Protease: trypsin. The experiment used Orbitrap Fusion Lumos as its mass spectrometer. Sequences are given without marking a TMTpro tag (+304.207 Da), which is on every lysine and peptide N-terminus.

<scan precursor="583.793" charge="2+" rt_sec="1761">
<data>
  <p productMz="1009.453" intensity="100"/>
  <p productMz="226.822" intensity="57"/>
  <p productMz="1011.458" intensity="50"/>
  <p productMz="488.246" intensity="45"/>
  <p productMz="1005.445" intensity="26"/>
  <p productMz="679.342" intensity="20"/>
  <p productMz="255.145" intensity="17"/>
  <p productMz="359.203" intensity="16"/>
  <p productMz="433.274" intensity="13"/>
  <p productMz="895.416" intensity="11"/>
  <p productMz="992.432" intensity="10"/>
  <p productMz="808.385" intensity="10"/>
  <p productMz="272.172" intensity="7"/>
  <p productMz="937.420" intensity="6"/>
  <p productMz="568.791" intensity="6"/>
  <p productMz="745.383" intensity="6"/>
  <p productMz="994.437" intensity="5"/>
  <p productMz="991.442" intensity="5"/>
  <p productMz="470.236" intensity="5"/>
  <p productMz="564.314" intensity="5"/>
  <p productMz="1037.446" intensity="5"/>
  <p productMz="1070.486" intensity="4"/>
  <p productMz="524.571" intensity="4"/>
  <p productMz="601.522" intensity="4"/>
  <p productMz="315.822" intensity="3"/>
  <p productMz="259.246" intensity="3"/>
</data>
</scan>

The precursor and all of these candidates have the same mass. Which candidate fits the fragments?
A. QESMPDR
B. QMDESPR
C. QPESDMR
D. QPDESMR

Candidate B. Series b and y, matched ions: 1 for A, 8 for B, 1 for C and 1 for D.

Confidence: near certain, 99%
Marked peaks: y4 488.246 | b3 679.342 | y2-NH3 255.145 | y3 359.203 | b1 433.274 | b5 895.416 | b4 808.385 | y2 272.172 | y4-H2O 470.236 | b2 564.314